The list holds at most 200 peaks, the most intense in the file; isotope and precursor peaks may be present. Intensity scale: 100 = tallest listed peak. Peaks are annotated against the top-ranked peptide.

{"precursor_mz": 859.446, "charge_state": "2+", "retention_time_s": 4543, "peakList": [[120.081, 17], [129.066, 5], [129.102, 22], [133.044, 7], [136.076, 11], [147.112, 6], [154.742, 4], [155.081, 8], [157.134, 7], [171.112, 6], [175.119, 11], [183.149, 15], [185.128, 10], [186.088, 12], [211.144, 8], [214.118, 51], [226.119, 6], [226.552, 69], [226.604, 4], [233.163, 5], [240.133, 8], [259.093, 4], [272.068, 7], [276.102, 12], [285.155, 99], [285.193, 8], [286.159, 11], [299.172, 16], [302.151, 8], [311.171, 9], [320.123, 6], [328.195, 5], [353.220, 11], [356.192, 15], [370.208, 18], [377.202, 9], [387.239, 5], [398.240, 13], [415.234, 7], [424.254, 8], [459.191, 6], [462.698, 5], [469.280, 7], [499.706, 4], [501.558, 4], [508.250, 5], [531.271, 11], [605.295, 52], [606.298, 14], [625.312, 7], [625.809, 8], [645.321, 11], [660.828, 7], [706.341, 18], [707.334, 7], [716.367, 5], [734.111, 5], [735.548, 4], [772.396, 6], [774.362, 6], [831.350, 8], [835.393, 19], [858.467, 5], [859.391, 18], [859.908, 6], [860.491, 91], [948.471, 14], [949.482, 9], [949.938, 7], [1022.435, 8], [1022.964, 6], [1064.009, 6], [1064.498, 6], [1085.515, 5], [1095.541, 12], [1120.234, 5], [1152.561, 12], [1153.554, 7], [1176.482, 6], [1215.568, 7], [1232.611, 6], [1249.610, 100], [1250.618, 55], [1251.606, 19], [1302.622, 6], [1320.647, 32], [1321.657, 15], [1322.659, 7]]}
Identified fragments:
* 147.112 = y1 +K
* 377.202 = y3 +TE
* 605.295 = y5 +PM
* 706.341 = y6 +T
* 835.393 = y7 +E
* 948.471 = y8 +I
* 1095.541 = y9 +F
* 1152.561 = y10 +G
* 1249.610 = y11 +P
* 625.312 = y11++
* 1320.647 = y12 +A
* 660.828 = y12++
* 214.118 = b2 +VN
* 285.155 = b3 +A
* 398.240 = b4 +I
* 469.280 = b5 +A
* 129.102 = y1-H2O
* 155.081 = internal PG
* 157.134 = internal AI-CO
* 185.128 = internal AI
* 186.088 = internal NA
* 226.119 = internal APG
* 299.172 = internal NAI
* 302.151 = internal PGF
* 353.220 = internal AIAP
* 370.208 = internal NAIA
* 415.234 = internal PGFI
* 459.191 = internal ETPM
* 645.321 = internal PGFIET
* 120.081 = immonium F
* 286.159 = b3 13C
* 606.298 = y5 13C
* 625.809 = y11++ 13C
* 949.482 = y8 13C
* 1250.618 = y11 13C
* 1321.657 = y12 13C
* 1322.659 = y12 13C2
Leading candidate: VNAIAPGFIETPMTEK [99%]
PTMs: none
Calculated mass: 1716.8757 Da
Share of listed intensity explained: 59%
Bonds covered: 12 of 15
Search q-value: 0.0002
From protein: Ketoreductase domain-containing protein (Ferpe_0886, H9UBV5)
Residues: 172-187
Observed mass: 1716.877 Da

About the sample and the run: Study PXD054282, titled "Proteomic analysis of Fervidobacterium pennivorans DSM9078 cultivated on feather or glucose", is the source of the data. Organism(s): Fervidobacterium pennivorans DSM 9078. Recorded for this sample: strain: DSM 9078; genome: CP003260. Proteins were proteolysed with trypsin. Instrument used: Orbitrap Exploris 480.